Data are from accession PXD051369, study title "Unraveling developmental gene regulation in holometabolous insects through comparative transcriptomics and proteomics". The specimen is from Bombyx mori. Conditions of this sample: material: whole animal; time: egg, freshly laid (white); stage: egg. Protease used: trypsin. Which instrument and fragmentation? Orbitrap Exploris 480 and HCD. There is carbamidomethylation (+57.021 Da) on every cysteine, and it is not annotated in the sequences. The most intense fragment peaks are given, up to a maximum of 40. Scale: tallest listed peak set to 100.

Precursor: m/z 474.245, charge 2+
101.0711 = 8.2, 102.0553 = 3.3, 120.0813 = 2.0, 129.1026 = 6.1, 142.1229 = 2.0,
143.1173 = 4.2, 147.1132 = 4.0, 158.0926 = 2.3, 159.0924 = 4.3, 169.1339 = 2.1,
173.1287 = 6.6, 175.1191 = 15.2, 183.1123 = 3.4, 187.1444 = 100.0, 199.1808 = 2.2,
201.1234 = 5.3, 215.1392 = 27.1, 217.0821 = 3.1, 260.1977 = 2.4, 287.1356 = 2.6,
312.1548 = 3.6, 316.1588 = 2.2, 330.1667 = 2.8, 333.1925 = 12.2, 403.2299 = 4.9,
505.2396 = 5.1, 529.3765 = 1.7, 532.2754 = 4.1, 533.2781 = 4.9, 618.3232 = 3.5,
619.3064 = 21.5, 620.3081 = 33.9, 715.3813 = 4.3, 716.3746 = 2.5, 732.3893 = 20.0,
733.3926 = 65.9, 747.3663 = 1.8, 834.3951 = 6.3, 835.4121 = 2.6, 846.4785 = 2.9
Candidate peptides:
1. LSEIGN[+0.9840]WK, probability 0.90
Monoisotopic mass: 946.4760 Da; Bonds covered: 6 of 7; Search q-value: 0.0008; Protein match: Glucose-methanol-choline oxidoreductase N-terminal domain-containing protein (A0A8R2R6N7); Measured neutral mass: 946.475 Da; Order taken from the database: G5-N6
Fragment matches: {"imm E": 102.06, "y1-18": 129.10, "y1": 147.11, "imm W": 159.09, "a2": 173.13, "b2-18": 183.11, "b2": 201.12, "b3-18": 312.15, "b3": 330.17, "y2": 333.19, "y4": 505.24, "y5": 618.32, "y6": 747.37, "y7": 834.40}